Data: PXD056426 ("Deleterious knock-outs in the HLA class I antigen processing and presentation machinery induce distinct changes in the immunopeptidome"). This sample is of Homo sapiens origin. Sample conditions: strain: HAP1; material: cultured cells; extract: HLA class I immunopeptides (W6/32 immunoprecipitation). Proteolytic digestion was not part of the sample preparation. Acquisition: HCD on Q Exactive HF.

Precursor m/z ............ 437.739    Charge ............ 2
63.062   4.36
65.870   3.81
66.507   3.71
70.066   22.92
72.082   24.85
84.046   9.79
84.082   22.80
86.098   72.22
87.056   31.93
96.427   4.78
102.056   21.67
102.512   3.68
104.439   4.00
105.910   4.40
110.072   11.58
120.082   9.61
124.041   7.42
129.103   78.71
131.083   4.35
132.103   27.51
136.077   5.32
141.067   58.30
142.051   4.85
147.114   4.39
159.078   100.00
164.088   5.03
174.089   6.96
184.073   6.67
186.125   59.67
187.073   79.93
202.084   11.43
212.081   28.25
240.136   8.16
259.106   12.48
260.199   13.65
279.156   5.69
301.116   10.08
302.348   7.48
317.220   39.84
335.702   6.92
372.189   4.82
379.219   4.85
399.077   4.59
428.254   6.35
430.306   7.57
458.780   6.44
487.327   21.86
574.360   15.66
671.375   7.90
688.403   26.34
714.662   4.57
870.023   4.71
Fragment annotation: 84.046 is immonium E-H2O, 84.082 is immonium K-NH3, 86.098 is immonium L/I, 87.056 is immonium N, 102.056 is immonium E, 132.103 is y1, 159.078 is a2, 174.089 is internal NS-CO, 184.073 is internal NS-H2O, 186.125 is internal GK, 187.073 is b2, 202.084 is internal NS, 259.106 is internal NSG, 260.199 is y2, 301.116 is b3, 317.220 is y3, 335.702 is y7-H2O^2+, 372.189 is b8^2+, 430.306 is y4, 487.327 is y5, 574.360 is y6, 671.375 is y7-NH3, 688.403 is y7
Candidate sequences:
  GENSGIGKL	very high, 99%
Elemental formula: C36H63N11O14 | Theoretical neutral mass: 873.4556 Da | Intensity explained: 64% | Cleavages seen: 7 of 8 | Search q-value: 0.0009 | Protein match: Mis18-binding protein 1 (MIS18BP1, Q6P0N0) | Location: 1101-1109